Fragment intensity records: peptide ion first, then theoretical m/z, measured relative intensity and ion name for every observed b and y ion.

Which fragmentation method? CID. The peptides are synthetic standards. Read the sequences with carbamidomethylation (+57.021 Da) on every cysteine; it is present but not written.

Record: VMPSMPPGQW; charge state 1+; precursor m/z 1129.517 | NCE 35
487.230: 4 y4
584.283: 100 y5
715.323: 6 y6
797.368: 2 b8
899.408: 76 y8
925.427: 23 b9

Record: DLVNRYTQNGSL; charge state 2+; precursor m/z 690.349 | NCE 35
219.134: 2 y2
229.118: 4 b2
276.155: 3 y3
328.187: 5 b3
390.198: 10 y4
495.754: 2 b8(2+)
518.257: 14 y5
526.760: 2 y9(2+)
552.775: 5 b9(2+)
576.294: 12 y10(2+)
581.286: 15 b10(2+)
598.331: 17 b5
619.305: 14 y6
624.802: 100 b11(2+)
632.836: 11 y11(2+)
761.394: 20 b6
782.368: 8 y7
862.442: 23 b7
938.469: 3 y8
990.500: 37 b8
1052.512: 13 y9
1104.543: 16 b9
1151.580: 2 y10
1161.565: 10 b10
1248.597: 2 b11

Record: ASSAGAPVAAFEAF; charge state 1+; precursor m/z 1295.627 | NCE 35
374.167: 2 b5
445.204: 4 b6
584.271: 3 y5
641.325: 20 b8
655.309: 8 y6
712.362: 12 b9
754.377: 7 y7
783.400: 30 b10
851.430: 100 y8
922.467: 10 y9
930.468: 31 b11
979.488: 13 y10
1050.526: 17 y11
1059.510: 51 b12
1130.548: 80 b13
1137.557: 26 y12

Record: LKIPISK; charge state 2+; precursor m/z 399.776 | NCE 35
234.145: 3 y2
242.186: 29 b2
343.234: 14 y6(2+)
355.270: 17 b3
444.282: 43 y4
557.366: 100 y5
565.407: 2 b5
652.439: 3 b6
685.461: 6 y6

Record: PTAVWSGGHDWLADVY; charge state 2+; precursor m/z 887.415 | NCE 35
369.213: 3 b4
467.214: 1 y4
538.246: 3 y9(2+)
555.293: 4 b5
597.770: 4 b11(2+)
642.325: 3 b6
654.312: 6 b12(2+)
689.831: 13 b13(2+)
699.346: 1 b7
703.312: 1 y12(2+)
747.344: 100 b14(2+)
752.846: 3 y13(2+)
766.377: 3 y6
788.365: 25 y14(2+)
796.878: 88 b15(2+)
1008.453: 6 b10
1132.506: 4 y10
1194.533: 10 b11
1219.538: 4 y11
1307.617: 16 b12
1378.654: 10 b13
1405.617: 4 y12
1493.681: 4 b14

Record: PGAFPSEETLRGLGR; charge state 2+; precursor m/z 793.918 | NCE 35
226.119: 15 b3
232.140: 5 y2
345.224: 55 y3
373.187: 36 b4
386.743: 4 y7(2+)
402.246: 38 y4
451.264: 13 y8(2+)
470.240: 9 b5
515.786: 9 y9(2+)
557.272: 15 b6
558.347: 13 y5
559.302: 9 y10(2+)
593.299: 9 b11(2+)
607.828: 73 y11(2+)
621.809: 5 b12(2+)
671.431: 20 y6
678.351: 7 b13(2+)
681.362: 53 y12(2+)
686.314: 22 b7
706.862: 13 b14(2+)
716.881: 38 y13(2+)
745.392: 47 y14(2+)
772.479: 100 y7
815.357: 11 b8
901.521: 29 y8
916.405: 5 b9
1029.489: 7 b10
1030.564: 7 y9
1117.596: 5 y10
1185.590: 27 b11
1214.649: 36 y11
1242.611: 5 b12
1355.695: 7 b13
1361.717: 2 y12
1412.717: 27 b14

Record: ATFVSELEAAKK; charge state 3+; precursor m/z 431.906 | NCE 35
147.113: 2 y1
173.092: 12 b2
330.208: 3 y6(2+)
394.729: 2 y7(2+)
417.282: 6 y4
419.229: 4 b4
438.245: 5 y8(2+)
487.779: 14 y9(2+)
506.261: 2 b5
546.325: 3 y5
561.314: 100 y10(2+)
574.303: 2 b11(2+)
611.838: 14 y11(2+)
635.304: 3 b6

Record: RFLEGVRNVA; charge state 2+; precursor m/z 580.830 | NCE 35
189.123: 1 y2
303.166: 1 y3
304.177: 4 b2
308.182: 4 y6(2+)
351.700: 3 b6(2+)
372.704: 1 y7(2+)
417.261: 15 b3
429.751: 79 b7(2+)
459.267: 6 y4
486.772: 95 b8(2+)
502.780: 2 y9(2+)
536.307: 75 b9(2+)
546.303: 95 b4
558.336: 9 y5
603.325: 13 b5
615.357: 100 y6
702.393: 42 b6
744.400: 14 y7
857.484: 26 y8
858.494: 10 b7
1004.552: 47 y9

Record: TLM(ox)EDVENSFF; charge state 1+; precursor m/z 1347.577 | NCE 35
491.217: 9 b4
514.230: 1 y4
606.244: 12 b5
643.272: 4 y5
705.312: 36 b6
742.341: 6 y6
834.355: 42 b7
857.368: 4 y7
948.398: 27 b8
986.410: 4 y8
1035.430: 75 b9
1133.446: 14 y9
1182.498: 100 b10

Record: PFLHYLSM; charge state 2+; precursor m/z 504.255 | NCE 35
150.058: 5 y1
237.090: 13 y2
245.128: 9 b2
325.652: 2 y5(2+)
329.671: 4 b5(2+)
350.174: 3 y3
358.213: 4 b3
382.194: 4 y6(2+)
386.213: 8 b6(2+)
429.729: 30 b7(2+)
455.728: 2 y7(2+)
495.271: 100 b4
513.238: 2 y4
650.297: 3 y5
658.335: 8 b5
763.381: 13 y6
771.419: 19 b6
858.451: 20 b7

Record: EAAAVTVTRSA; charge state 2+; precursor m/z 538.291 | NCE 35
201.087: 3 b2
272.124: 6 b3
343.161: 13 b4
434.236: 31 y4
438.251: 5 y9(2+)
442.230: 34 b5
493.767: 3 b10(2+)
533.304: 15 y5
634.352: 100 y6
642.346: 5 b7
733.420: 37 y7
804.457: 11 y8
875.495: 8 y9